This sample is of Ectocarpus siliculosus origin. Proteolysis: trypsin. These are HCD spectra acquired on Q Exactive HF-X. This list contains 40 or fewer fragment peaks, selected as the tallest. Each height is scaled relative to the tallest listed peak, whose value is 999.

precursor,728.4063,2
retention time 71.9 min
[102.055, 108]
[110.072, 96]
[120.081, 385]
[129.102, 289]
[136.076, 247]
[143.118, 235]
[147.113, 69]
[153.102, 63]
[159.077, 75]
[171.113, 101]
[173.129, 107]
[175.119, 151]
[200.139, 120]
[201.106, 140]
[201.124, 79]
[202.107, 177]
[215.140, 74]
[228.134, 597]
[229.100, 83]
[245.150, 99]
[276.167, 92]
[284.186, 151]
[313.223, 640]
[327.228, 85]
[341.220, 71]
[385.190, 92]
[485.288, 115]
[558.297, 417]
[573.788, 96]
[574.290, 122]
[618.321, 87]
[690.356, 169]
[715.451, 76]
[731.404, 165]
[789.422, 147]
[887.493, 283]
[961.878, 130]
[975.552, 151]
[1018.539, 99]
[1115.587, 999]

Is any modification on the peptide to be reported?
The answer is no.

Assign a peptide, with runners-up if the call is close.
IGGIPMGVINVETR [0.99]

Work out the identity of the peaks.
102.055 (E immonium) | 143.118 (a2) | 153.102 (b2-H2O) | 171.113 (b2) | 175.119 (y1) | 200.139 (a3) | 201.106 (int(PM-CO)) | 228.134 (b3) | 229.100 (int(PM)) | 276.167 (y2) | 313.223 (a4) | 341.220 (b4) | 385.190 (int(PMGV)) | 558.297 (y10^2) | 618.321 (y5) | 731.404 (y6) | 887.493 (y8) | 1018.539 (y9) | 1115.587 (y10)

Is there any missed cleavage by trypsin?
No missed sites.

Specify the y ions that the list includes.
y1, y2, y5, y6, y8, y9 and y10.